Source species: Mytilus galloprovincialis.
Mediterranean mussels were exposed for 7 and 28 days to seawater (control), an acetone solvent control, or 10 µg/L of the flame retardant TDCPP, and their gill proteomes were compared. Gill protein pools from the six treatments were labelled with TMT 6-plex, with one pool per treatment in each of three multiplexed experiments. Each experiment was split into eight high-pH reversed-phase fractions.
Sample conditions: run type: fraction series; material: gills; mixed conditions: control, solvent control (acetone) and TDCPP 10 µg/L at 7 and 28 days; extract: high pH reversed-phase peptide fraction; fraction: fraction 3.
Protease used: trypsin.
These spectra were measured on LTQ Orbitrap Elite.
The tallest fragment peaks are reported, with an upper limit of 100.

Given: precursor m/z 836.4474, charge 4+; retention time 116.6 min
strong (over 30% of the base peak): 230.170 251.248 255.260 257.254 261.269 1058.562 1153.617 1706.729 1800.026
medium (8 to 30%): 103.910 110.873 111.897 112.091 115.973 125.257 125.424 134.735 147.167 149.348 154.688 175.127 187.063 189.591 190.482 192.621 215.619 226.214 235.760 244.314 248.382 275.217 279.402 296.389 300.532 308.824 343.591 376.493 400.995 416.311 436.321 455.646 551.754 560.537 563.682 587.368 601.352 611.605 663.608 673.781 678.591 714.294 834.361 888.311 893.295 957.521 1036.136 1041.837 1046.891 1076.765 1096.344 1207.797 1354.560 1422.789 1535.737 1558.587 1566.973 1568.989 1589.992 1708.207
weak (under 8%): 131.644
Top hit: NEK[+229.1629]VEGATPPPTK[+229.1629]EEIEEFGDGGPK[+229.1629] (prob. 0.60)
Observed mass: 3341.760 Da
Labelled peaks: 230.170 (tag ion); 587.368 (y4); 601.352 (b3); 957.521 (b7); 1058.562 (b8); 1535.737 (y12)